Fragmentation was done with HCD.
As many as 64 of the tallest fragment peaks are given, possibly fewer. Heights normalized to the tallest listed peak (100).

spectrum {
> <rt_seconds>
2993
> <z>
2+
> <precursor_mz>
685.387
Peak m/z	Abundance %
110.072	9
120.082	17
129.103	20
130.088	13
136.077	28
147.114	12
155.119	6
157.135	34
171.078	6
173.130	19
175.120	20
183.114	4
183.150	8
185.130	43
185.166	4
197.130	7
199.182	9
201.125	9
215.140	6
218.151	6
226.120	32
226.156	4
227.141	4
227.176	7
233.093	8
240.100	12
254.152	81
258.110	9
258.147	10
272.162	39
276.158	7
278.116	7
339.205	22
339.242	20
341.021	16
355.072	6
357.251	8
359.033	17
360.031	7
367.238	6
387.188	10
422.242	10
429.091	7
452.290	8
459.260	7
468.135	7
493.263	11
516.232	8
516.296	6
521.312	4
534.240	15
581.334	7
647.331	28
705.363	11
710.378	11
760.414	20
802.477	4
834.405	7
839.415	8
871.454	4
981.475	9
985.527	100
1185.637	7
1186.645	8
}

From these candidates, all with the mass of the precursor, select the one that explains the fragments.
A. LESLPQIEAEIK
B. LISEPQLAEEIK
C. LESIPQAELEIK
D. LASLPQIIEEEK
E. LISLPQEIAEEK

Best fit: D

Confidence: confident, 99%
Explained peaks:
985.527 y8
254.152 b3-H2O
185.130 b2
272.162 b3
157.135 a2
226.120 internal-PQ
647.331 y5
339.205 internal-LPQ
760.414 y6
129.103 y1-H2O
173.130 internal-SL-CO
534.240 y4
130.088 y1-NH3
147.114 y1
493.263 y8++
710.378 internal-PQIIEE
258.147 y2-H2O
387.188 y3-H2O
199.182 internal-II-CO
201.125 internal-SL
452.290 internal-LPQI
1186.645 y10 iso1
516.232 y4-H2O
1185.637 y10
581.334 internal-PQIIE
276.158 y2
227.176 internal-II
367.238 b4-H2O
183.114 internal-SL-H2O
871.454 y7-NH3